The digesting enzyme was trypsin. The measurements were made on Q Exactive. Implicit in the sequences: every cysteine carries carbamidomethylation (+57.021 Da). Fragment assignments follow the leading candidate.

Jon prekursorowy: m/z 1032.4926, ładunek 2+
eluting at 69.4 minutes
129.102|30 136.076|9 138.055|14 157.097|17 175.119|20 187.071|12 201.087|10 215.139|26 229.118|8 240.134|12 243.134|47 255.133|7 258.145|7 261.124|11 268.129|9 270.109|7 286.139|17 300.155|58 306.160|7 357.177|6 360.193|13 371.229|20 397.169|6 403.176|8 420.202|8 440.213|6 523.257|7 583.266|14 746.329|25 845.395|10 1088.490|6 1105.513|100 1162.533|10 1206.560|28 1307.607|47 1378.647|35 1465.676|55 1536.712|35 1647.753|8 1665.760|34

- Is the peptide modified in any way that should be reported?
  None to report.

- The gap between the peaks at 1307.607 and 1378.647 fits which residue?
  That is a gap of 71.040, so it matches alanine (A) (residue mass 71.037).

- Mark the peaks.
  1105.513 = y8; 300.155 = b3; 1465.676 = y12; 1307.607 = y10; 243.134 = b2; 1536.712 = y13; 1378.647 = y11; 1665.760 = y14; 129.102 = int. GV-CO; 1206.560 = y9; 215.139 = a2; 746.329 = y5; 175.119 = y1; 286.139 = int. EGV; 157.097 = int. GV; 583.266 = y4; 360.193 = int. PYV; 187.071 = int. EG; 261.124 = int. PY; 845.395 = y6; 201.087 = int. EA; 268.129 = int. EGV-H2O; 136.076 = Imm-Y; 1647.753 = y14-H2O; 403.176 = y3-NH3; 229.118 = int. VE; 420.202 = y3; 523.257 = int. PYVY; 306.160 = y2; 1088.490 = y8-NH3; 357.177 = int. GVEA

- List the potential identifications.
  LEGVEASATTPYVYYNMR
Reliability: high

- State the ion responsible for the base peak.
  Ion: y8. m/z: 1105.513. Corresponds to the last 8 residues (PYVYYNMR), charge 1+.

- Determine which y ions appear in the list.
  y1, y2, y3, y4, y5, y6, y8, y9, y10, y11, y12, y13 and y14.